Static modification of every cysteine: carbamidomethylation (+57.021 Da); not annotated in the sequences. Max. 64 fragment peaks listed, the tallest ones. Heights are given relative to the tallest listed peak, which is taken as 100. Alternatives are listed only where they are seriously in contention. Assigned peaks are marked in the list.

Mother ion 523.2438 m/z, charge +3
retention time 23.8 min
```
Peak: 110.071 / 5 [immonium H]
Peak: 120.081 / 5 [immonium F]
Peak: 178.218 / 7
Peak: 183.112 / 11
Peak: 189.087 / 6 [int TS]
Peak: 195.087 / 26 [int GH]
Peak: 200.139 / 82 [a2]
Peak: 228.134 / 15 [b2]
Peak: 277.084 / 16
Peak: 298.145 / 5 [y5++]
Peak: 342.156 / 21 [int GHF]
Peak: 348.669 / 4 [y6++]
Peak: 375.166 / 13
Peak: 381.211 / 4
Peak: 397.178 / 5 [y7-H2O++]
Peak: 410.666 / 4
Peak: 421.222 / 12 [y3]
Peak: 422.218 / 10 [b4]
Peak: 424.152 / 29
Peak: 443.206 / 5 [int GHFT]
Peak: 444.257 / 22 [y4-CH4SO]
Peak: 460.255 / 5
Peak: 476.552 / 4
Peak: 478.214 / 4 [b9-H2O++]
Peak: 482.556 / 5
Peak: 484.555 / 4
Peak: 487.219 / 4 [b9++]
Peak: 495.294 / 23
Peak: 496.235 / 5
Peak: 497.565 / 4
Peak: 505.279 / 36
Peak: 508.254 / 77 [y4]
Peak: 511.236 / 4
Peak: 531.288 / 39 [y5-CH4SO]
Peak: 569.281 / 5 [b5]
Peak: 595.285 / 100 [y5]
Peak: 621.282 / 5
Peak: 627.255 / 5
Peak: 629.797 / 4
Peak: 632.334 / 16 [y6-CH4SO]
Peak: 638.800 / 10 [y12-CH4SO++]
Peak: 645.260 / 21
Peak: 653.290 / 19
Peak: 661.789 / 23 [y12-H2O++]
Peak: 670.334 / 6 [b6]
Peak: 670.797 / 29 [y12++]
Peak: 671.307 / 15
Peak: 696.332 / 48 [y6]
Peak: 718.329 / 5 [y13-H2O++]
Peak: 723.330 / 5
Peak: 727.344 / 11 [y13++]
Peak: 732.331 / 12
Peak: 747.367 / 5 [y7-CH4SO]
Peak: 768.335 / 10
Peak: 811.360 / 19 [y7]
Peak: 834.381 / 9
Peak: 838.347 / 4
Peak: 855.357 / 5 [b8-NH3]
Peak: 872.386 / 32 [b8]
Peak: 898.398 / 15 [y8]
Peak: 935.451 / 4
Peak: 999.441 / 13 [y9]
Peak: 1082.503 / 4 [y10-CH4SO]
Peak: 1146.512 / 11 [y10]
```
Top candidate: NLGHFTSDTSSRM(+15.99)V (confidence 99%)
Chemical formula: C64H102N20O24S | Mass error: -0.1 ppm | Bonds covered: 10 of 13 | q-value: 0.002 | Neutral mass: 1566.710 Da

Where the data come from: Experimental condition: run type: standard; material: synthetic tryptic peptide pool. Spectra were recorded on Orbitrap Fusion ETD using HCD fragmentation. The peptides are synthetic standards.